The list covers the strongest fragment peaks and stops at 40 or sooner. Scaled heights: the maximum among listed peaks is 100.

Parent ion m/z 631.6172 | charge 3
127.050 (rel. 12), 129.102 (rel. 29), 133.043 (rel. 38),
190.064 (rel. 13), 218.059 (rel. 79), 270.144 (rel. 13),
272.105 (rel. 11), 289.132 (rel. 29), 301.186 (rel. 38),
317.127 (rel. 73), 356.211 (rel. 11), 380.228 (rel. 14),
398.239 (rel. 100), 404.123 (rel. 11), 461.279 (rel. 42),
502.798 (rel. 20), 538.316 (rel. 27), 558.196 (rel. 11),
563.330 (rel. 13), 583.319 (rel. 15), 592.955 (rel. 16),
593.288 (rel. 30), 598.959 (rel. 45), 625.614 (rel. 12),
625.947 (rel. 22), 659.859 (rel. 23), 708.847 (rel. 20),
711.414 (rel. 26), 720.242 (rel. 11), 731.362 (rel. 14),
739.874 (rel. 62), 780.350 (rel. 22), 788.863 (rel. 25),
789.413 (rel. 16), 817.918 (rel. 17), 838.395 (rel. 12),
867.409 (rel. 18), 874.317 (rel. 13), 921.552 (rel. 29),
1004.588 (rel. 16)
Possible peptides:
#1 C(cam)GVC(cam)NEAT(ph)PIKNAPPGK, firm, 99%
Modified residues: carbamidomethylation on C1, carbamidomethylation on C4 and phosphorylation on T8
Molecular formula: C75H126N23O28PS2
Precursor mass error: -1.3 ppm
Bond coverage: 9 of 16
Protein: Type 1 phosphatidylinositol 4,5-bisphosphate 4-phosphatase (PIP4P1, Q86T03)
Location: 104-120
Observed mass: 1891.830 Da
What each peak is: 301.186: y3, 398.239: y4, 583.319: y6, 711.414: y7, 356.211: y7²⁺, 921.552: y9, 461.279: y9²⁺, 708.847: y13²⁺, 788.863: y14²⁺, 838.395: y15²⁺, 218.059: b2, 317.127: b3, 720.242: b6, 129.102: y1-H2O, 380.228: y4-H2O, 1004.588: y10-H3PO4, 502.798: y10-H3PO4²⁺, 538.316: y11-H3PO4²⁺, 659.859: y13-H3PO4²⁺, 739.874: y14-H3PO4²⁺, 780.350: y14-NH3²⁺, 789.413: y15-H3PO4²⁺, 817.918: y16-H3PO4²⁺, 874.317: b8-H3PO4, 133.043: a1, 190.064: a2, 289.132: a3, 598.959: prec-H3PO4³⁺, 625.614: prec-H2O³⁺, 625.947: prec-NH3³⁺, 404.123: internal C(cam)NE

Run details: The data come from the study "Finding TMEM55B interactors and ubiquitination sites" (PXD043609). The biological source of the sample is Homo sapiens. The study asks how the lysosomal protein TMEM55B coordinates cellular responses to oxidative stress. GFP-tagged TMEM55B (wild type or the PPXY-motif mutant P66A) was immunoprecipitated from U2OS cells treated with or without sodium arsenite, and the interactors and ubiquitination sites of TMEM55B were identified by mass spectrometry. Sample conditions: strain: U2OS; material: cells; genotype: overexpression of TMEM55B-GFP; extract: GFP immunoprecipitation, gel bands. Peptides were generated by digestion with trypsin. The instrument in this experiment was Orbitrap Fusion Lumos; ions were fragmented by HCD.